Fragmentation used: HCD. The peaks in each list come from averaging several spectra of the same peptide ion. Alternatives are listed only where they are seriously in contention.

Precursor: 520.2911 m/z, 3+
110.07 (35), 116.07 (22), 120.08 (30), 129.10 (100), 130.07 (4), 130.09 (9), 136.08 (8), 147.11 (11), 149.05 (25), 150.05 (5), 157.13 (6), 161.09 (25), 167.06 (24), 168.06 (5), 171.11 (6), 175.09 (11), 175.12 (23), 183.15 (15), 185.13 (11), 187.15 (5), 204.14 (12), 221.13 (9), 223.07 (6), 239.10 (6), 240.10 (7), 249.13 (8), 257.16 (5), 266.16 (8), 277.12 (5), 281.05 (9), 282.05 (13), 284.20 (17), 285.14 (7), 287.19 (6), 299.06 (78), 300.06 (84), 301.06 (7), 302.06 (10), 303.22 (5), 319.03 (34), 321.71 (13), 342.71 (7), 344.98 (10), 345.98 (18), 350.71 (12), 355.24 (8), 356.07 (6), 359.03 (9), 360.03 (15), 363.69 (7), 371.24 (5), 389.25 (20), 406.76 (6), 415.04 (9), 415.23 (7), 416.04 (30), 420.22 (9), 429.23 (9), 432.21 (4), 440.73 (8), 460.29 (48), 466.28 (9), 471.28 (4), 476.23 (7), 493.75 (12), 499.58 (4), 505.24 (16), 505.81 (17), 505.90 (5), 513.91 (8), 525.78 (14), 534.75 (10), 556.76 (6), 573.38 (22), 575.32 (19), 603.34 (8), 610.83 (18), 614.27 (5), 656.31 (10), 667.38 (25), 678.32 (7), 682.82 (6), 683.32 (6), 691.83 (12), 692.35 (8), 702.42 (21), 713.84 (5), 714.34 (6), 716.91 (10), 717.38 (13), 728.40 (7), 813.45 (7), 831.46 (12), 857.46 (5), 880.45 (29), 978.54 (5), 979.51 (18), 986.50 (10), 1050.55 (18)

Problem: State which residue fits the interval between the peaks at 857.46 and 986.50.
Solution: Spacing 129.04 -> glutamate (E), residue mass 129.04.

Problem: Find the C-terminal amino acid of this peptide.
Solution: K = lysine.

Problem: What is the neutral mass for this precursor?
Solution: 1557.851 Da, from (m/z − 1.00728) × 3.

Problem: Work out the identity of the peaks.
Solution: immonium H (110.07); immonium F (120.08); y_1-H2O+ (129.10); y_1-NH3+ (130.09); y_1+ (147.11); y_2+ (204.14); AGK internal (257.16); b_2+ (266.16); y_6++ (287.19); y_7-H2O++ (342.71); y_4-H2O+ (371.24); y_4+ (389.25); b_7-H2O++ (420.22); b_7++ (429.23); y_5+ (460.29); b_8++ (493.75); y_6+ (573.38); y_7+ (702.42); b_6+ (728.40); y_8-H2O+ (813.45); y_8+ (831.46); b_7+ (857.46); y_9+ (978.54); b_8+ (986.50)

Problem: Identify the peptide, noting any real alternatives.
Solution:
- HKTITFEEIAGKGK | almost certain, 99%

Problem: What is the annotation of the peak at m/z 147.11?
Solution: m/z 147.11 is y_1+: the last residue (K), charge 1+.

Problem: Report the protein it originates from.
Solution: DNA polymerase I (polA, P00582), residues 468 to 481.

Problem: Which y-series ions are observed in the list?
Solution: y1, y2, y4, y5, y6, y7, y8 and y9.

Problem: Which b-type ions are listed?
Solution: b2, b6, b7 and b8.